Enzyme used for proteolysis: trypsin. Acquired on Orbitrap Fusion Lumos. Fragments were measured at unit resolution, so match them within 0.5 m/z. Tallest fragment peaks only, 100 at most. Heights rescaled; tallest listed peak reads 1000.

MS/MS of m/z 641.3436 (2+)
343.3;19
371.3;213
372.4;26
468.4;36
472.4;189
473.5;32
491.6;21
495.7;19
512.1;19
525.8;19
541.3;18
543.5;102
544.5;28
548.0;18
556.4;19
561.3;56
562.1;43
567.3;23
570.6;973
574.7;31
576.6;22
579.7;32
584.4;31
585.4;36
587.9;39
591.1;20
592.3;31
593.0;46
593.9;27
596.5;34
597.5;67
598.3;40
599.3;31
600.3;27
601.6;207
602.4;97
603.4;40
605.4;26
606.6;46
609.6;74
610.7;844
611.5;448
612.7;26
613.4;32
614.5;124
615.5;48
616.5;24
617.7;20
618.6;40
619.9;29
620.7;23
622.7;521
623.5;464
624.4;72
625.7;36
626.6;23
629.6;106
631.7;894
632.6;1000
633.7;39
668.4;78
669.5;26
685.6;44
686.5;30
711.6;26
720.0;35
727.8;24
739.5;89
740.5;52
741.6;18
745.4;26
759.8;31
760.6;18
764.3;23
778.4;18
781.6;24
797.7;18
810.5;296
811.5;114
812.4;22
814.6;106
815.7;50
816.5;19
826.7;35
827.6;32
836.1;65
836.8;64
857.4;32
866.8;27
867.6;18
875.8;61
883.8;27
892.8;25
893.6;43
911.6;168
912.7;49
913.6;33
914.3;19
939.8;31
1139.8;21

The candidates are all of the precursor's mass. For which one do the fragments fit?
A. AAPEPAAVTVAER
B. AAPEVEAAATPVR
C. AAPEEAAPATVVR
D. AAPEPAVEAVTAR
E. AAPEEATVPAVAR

Answer B: AAPEVEAAATPVR.

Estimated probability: 0.99
Fragment ions:
371.3 → y3
372.4 → y3 M+1
468.4 → b5
472.4 → y4
473.5 → y4 M+1
543.5 → y5
544.5 → y5 M+1
570.6 → y11^2
596.5 → y6-H2O
614.5 → y6
615.5 → y6 M+1
632.6 → precursor-H2O^2
668.4 → b7
669.5 → b7 M+1
685.6 → y7
739.5 → b8
740.5 → b8 M+1
810.5 → b9
811.5 → b9 M+1
814.6 → y8
815.7 → y8 M+1
893.6 → b10-H2O
911.6 → b10
912.7 → b10 M+1
1139.8 → y11